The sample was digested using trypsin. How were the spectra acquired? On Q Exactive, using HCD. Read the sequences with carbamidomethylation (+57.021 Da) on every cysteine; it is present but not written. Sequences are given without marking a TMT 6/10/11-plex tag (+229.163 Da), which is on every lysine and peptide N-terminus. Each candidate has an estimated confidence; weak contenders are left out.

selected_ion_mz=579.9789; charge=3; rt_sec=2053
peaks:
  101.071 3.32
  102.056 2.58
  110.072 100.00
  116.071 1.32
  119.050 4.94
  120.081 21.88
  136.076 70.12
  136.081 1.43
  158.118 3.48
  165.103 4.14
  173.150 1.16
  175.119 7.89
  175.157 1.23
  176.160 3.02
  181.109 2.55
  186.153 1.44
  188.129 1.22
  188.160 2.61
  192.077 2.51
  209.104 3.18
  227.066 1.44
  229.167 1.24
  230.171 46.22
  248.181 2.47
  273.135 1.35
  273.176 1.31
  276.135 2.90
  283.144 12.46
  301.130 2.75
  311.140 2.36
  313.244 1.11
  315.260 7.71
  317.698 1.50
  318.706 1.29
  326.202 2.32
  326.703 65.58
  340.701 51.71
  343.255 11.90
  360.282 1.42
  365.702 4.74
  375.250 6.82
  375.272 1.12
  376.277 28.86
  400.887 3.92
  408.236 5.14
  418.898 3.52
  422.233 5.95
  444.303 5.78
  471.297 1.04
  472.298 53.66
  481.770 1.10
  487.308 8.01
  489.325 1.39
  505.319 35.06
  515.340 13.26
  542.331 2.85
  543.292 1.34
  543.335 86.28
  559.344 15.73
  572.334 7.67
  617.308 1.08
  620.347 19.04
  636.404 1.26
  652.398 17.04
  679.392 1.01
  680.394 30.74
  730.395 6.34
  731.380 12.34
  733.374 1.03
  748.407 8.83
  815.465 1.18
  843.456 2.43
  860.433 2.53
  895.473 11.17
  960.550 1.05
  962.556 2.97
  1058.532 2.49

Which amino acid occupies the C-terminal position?
K = lysine.

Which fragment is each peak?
{"imm Q": 101.071, "imm E": 102.056, "imm H": 110.072, "imm F": 120.081, "imm Y": 136.076, "internal AH-CO": 181.109, "internal AH": 209.104, "cleaved tag": 230.171, "internal HY-CO": 273.135, "internal FQ": 276.135, "internal YF-CO": 283.144, "internal HY": 301.130, "internal YF": 311.140, "a(1)": 315.260, "b(4)++": 340.701, "b(1)": 343.255, "y(4)-H2O++": 365.702, "y(1)": 376.277, "b(5)++": 422.233, "a(2)": 444.303, "b(2)": 472.298, "y(2)-H2O": 487.308, "y(2)": 505.319, "a(3)": 515.340, "b(3)": 543.335, "b(8)++": 617.308, "y(3)": 620.347, "a(4)": 652.398, "b(4)": 680.394, "y(4)-H2O": 730.395, "y(4)-NH3": 731.380, "y(4)": 748.407, "a(5)": 815.465, "b(5)": 843.456, "y(5)": 895.473, "y(6)": 1058.532}

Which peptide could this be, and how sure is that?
{"IEAHYFQDEK": 0.99}